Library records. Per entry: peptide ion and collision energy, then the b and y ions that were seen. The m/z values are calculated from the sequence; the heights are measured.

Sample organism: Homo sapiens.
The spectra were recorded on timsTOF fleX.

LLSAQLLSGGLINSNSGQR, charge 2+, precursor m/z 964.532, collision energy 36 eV
303.1775:0.52 = y2
314.2074:0.38 = b3
360.1990:0.72 = y3
513.3031:0.38 = b5
561.2739:0.46 = y5
626.3872:0.86 = b6
648.3060:0.34 = y6
739.4713:1.00 = b7
762.3489:0.49 = y7
826.5033:0.29 = b8
875.4330:0.38 = y8
883.5247:0.38 = b9
940.5462:0.49 = b10
988.5170:0.10 = y9
1045.5385:0.54 = y10
1053.6302:0.32 = b11
1102.5599:0.35 = y11
1166.7144:0.20 = b12
1189.5920:0.68 = y12
1302.6760:0.07 = y13

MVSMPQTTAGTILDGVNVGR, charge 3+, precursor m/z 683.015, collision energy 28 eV
445.2518:0.82 = y4
449.1887:0.32 = b4
544.3202:0.52 = y5
601.3416:0.74 = y6
716.3686:0.84 = y7
775.3477:0.51 = b7
799.9285:0.49 = y16++
829.4526:0.79 = y8
876.3954:0.22 = b8
908.9647:1.00 = y18++
942.5367:0.55 = y9
947.4325:0.20 = b9
1004.4540:0.42 = b10
1105.5016:0.10 = b11

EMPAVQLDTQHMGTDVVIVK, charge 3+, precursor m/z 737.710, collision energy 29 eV
246.1812:0.60 = y2
429.1802:0.60 = b4
769.3913:0.21 = b7
770.3502:0.34 = b14++
778.4111:0.80 = y14++
830.4982:0.51 = y8
842.4404:0.90 = y15++
927.4931:0.24 = y17++
961.5387:0.21 = y9
976.0195:1.00 = y18++
1098.5975:0.47 = y10

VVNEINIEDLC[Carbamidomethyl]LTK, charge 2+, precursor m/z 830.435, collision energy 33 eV
248.1605:0.31 = y2
313.1870:0.47 = b3
361.2445:0.40 = y3
442.2296:0.91 = b4
521.2752:0.41 = y4
555.3137:0.59 = b5
634.3593:0.27 = y5
669.3566:0.33 = b6
749.3862:0.33 = y6
782.4407:0.77 = b7
878.4288:0.92 = y7
911.4833:0.27 = b8
991.5129:0.40 = y8
1105.5558:1.00 = y9
1139.5942:0.22 = b10
1218.6399:0.26 = y10
1299.6249:0.05 = b11
1347.6825:0.27 = y11
1461.7253:0.24 = y12
1513.7567:0.07 = b13

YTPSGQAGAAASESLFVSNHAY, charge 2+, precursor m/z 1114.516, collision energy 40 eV
265.1183:1.00 = b2
390.1772:0.55 = y3
449.2031:0.38 = b4
504.2201:0.56 = y4
506.2245:0.52 = b5
591.2521:0.59 = y5
634.2831:0.64 = b6
690.3206:0.34 = y6
705.3203:0.51 = b7
762.3417:0.35 = b8
833.3788:0.56 = b9
837.3890:0.94 = y7
904.4160:0.99 = b10
950.4730:0.10 = y8
975.4531:0.98 = b11
1037.5051:0.49 = y9
1062.4851:0.68 = b12
1166.5476:0.51 = y10
1253.5797:0.43 = y11
1278.5597:0.31 = b14
1324.6168:0.47 = y12
1523.7125:0.30 = y15
1538.7122:0.38 = b16
1637.7806:0.10 = b17